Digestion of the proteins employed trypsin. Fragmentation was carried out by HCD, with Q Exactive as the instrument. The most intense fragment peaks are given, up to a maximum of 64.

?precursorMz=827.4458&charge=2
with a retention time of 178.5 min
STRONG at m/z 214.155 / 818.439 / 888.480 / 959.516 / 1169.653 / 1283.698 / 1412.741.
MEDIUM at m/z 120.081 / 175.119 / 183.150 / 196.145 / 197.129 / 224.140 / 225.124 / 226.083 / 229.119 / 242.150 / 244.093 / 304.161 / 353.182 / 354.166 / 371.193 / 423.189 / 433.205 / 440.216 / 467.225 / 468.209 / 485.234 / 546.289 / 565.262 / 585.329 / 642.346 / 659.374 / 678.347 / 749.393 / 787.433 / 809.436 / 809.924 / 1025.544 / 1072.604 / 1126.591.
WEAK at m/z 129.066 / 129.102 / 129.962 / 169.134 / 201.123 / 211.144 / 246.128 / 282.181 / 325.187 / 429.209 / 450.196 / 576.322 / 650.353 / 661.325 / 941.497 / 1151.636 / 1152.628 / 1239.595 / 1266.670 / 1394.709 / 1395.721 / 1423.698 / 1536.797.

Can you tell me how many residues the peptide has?
It contains 14 residues.

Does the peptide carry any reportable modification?
The answer is no.

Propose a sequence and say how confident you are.
  QLENPLATQLLEER - 0.99

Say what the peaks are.
175.119 y1
183.150 PL-CO internal
211.144 PL internal
214.155 a2
224.140 b2-H2O
225.124 b2-NH3
226.083 EN-H2O internal
242.150 b2
244.093 EN internal
282.181 PLA internal
304.161 y2
325.187 NPL internal
353.182 b3-H2O
354.166 b3-NH3
371.193 b3
433.205 y3
467.225 b4-H2O
468.209 b4-NH3
485.234 b4
546.289 y4
565.262 b5-NH3
576.322 y10-H2O²⁺
585.329 y10²⁺
642.346 y11²⁺
659.374 y5
678.347 b6-NH3
787.433 y6
818.439 parent-H2O²⁺
888.480 y7
941.497 y8-H2O
959.516 y8
1072.604 y9
1151.636 y10-H2O
1152.628 y10-NH3
1169.653 y10
1266.670 y11-NH3
1283.698 y11
1395.721 y12-NH3
1412.741 y12

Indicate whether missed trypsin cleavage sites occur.
No missed sites.

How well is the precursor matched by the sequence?
The calculated value is m/z 827.4440, and the resulting error is +2.2 ppm.

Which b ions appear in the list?
b2, b3 and b4.

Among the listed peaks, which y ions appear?
y1, y2, y3, y4, y5, y6, y7, y8, y9, y10, y11 and y12.